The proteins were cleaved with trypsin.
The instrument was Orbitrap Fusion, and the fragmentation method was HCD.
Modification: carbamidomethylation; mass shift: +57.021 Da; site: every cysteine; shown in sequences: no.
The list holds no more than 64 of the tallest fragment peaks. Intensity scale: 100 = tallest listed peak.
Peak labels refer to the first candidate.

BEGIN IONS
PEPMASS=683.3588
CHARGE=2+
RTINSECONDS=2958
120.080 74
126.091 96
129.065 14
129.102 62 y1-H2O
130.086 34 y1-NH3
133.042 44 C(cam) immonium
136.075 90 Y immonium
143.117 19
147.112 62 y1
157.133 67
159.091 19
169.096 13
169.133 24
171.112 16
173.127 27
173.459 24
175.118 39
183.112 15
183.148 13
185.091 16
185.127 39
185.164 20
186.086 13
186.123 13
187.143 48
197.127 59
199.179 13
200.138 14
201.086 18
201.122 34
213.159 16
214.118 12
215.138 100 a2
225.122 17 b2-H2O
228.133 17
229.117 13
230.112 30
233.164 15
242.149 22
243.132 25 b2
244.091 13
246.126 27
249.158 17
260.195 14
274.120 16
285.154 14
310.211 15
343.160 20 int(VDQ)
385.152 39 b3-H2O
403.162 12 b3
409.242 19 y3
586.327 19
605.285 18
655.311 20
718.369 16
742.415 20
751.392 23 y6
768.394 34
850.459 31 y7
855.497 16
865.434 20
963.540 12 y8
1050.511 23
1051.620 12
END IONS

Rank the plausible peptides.
EICLVDQVYVK
Conf.: 99%
Also possible: none

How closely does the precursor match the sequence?
Calculated m/z 683.3578 implies an error of +1.5 ppm.

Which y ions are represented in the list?
y1, y3, y6, y7 and y8.